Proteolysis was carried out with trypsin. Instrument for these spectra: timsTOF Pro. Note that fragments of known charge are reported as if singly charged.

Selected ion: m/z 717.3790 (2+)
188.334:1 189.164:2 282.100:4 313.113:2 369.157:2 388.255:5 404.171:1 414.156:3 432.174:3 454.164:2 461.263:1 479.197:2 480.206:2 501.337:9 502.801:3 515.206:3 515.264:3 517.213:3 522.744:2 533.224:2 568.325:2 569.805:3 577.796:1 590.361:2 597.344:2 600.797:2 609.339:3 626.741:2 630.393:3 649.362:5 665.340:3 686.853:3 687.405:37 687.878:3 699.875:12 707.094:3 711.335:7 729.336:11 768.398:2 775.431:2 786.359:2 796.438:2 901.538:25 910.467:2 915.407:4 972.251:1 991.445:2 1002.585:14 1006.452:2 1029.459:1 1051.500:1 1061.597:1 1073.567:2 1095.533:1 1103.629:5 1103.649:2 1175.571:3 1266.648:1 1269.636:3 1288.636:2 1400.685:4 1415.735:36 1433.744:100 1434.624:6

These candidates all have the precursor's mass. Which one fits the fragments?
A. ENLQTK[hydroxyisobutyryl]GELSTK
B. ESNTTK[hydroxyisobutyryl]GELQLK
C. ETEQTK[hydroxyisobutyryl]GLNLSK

B, peptide ESNTTK[hydroxyisobutyryl]GELQLK. Matched ions (b and y): 0 for A, 10 for B and 1 for C.

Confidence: fairly confident
Peak identities: {"313.11": "b3-H2O", "388.26": "y3", "414.16": "b4-H2O", "432.17": "b4", "501.34": "y4", "515.21": "b5-H2O", "533.22": "b5", "609.34": "y10 2+", "630.39": "y5", "687.41": "y6", "729.34": "b6-H2O", "786.36": "b7-H2O", "901.54": "y7", "915.41": "b8-H2O", "1002.59": "y8", "1029.46": "b9-NH3", "1103.63": "y9", "1269.64": "b11-H2O", "1433.74": "precursor"}